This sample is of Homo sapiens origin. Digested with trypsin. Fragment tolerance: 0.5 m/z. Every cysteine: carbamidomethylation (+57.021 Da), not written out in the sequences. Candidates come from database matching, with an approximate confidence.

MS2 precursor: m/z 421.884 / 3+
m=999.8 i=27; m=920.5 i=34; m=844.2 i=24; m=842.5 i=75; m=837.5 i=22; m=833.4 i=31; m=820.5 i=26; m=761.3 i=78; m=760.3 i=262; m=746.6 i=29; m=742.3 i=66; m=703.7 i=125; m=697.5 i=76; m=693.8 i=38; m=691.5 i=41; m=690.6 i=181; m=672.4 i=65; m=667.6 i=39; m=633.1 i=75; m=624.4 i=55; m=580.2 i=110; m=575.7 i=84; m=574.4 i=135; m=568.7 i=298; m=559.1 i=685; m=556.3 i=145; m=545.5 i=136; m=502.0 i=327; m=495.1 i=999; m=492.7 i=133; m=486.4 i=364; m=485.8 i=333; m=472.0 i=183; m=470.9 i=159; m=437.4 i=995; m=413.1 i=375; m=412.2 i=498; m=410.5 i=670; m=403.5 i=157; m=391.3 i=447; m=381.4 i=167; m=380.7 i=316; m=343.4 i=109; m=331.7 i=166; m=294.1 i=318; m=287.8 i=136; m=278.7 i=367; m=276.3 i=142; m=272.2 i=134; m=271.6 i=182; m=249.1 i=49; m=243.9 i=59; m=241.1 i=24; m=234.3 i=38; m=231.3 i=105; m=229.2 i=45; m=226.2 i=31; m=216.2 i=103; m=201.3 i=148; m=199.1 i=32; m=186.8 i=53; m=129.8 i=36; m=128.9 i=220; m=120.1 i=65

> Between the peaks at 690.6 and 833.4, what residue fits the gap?
That is a gap of 142.8, so it matches glutamate (E) with methylation (residue mass 143.1).

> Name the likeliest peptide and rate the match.
#1 FKDLGEE[+14.0157]HFK [0.90]

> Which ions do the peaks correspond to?
y3^2+ (216.2), b5-H2O^2+ (272.2), b2 (276.3), y4^2+ (287.8), y2 (294.1), y5-H2O^2+ (343.4), y6^2+ (380.7), b3 (391.3), y7^2+ (437.4), b8^2+ (485.8), y8^2+ (495.1), y4-H2O (556.3), y9^2+ (559.1), y4 (574.4), b6-H2O (672.4), b6 (690.6), b6 isotope (691.5), y6-H2O (742.3), y6 (760.3), y6 isotope (761.3), b7 (833.4)